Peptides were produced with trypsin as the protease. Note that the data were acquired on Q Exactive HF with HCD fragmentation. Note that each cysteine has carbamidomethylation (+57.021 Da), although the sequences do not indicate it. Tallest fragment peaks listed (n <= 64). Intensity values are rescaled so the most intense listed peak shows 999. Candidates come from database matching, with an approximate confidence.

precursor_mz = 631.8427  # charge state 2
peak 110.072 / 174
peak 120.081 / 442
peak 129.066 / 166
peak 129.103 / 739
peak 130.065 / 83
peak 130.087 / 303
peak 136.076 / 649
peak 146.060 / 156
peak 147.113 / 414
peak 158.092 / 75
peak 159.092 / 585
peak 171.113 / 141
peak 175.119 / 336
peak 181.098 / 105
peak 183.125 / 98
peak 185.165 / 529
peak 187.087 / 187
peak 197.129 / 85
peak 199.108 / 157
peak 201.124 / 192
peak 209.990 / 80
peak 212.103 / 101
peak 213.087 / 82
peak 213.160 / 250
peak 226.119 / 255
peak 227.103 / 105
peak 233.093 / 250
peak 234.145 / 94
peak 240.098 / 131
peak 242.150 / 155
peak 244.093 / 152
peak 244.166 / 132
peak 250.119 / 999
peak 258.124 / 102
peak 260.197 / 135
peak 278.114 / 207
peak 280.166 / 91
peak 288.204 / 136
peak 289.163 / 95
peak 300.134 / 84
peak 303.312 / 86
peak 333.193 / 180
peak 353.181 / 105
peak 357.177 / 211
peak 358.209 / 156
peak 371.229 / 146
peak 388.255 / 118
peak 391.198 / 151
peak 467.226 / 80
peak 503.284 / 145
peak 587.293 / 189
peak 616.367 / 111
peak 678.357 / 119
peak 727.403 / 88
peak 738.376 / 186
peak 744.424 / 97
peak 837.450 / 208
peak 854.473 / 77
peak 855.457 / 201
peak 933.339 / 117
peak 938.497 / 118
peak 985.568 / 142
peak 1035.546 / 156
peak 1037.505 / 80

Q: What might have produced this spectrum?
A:
1) NYLQQLDQLK 99%

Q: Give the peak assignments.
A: 129.103 y1-H2O, 130.087 y1-NH3, 136.076 Y immonium, 147.113 y1, 250.119 a2, 260.197 y2, 278.114 b2, 357.177 int QLD, 371.229 y3-NH3, 388.255 y3, 391.198 b3, 503.284 y4, 616.367 y5, 727.403 y6-NH3, 744.424 y6, 854.473 y7-H2O, 855.457 y7-NH3, 985.568 y8

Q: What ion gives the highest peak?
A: Peak at m/z 250.119, assigned a2: the first 2 residues (NY), charge 1+, minus CO.

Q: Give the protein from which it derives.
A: Golgb1 protein (Golgb1, B2RWW2), residues 1825 to 1834.

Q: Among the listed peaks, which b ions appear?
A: b2 and b3.

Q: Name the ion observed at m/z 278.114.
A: m/z 278.114: b2, the first 2 residues (NY), charge 1+.